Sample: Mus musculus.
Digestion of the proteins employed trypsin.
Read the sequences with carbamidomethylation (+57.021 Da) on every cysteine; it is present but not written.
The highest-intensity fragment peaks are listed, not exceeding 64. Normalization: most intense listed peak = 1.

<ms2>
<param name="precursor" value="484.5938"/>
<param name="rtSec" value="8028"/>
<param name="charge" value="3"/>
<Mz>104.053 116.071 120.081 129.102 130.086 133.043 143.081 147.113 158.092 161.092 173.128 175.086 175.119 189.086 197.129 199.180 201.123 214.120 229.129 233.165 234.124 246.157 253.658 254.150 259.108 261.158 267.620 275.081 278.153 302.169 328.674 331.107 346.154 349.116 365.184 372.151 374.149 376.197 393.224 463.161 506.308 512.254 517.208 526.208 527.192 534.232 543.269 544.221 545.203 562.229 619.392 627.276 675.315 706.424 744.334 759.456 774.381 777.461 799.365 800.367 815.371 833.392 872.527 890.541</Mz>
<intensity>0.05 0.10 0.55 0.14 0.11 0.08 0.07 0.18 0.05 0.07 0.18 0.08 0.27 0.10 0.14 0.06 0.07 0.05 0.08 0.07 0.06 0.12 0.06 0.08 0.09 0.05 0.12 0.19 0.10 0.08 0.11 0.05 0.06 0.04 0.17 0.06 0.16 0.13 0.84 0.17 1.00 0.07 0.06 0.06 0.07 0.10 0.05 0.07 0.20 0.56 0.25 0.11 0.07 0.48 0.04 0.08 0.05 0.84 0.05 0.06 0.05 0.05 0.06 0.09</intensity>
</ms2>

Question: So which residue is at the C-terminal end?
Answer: R, arginine.

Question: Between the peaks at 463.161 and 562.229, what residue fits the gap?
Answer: The spacing comes out at 99.068. That corresponds to valine (V), residue mass 99.068.

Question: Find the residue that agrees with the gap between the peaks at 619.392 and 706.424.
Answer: Subtraction gives 87.032, which matches the residue mass of serine (S) (87.032).

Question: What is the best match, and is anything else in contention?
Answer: STCNVIASLIFAR
Estimated probability: 0.99

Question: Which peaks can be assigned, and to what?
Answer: {"120.08": "Imm-F", "133.04": "Imm-C(cam)", "158.09": "y1-NH3", "161.09": "a2", "173.13": "int(SL-CO)", "175.12": "y1", "189.09": "b2", "201.12": "int(SL)", "214.12": "int(NV)", "229.13": "y2-NH3", "233.17": "int(IF-CO)", "246.16": "y2", "253.66": "y4^2", "261.16": "int(IF)", "275.08": "int(CN)", "331.11": "b3-H2O", "349.12": "b3", "374.15": "int(CNV)", "376.20": "y3-NH3", "393.22": "y3", "463.16": "b4", "506.31": "y4", "534.23": "a5", "544.22": "b5-H2O", "545.20": "b5-NH3", "562.23": "b5", "619.39": "y5", "675.32": "b6", "706.42": "y6", "759.46": "y7-H2O", "777.46": "y7", "815.37": "b8-H2O", "872.53": "y8-H2O", "890.54": "y8"}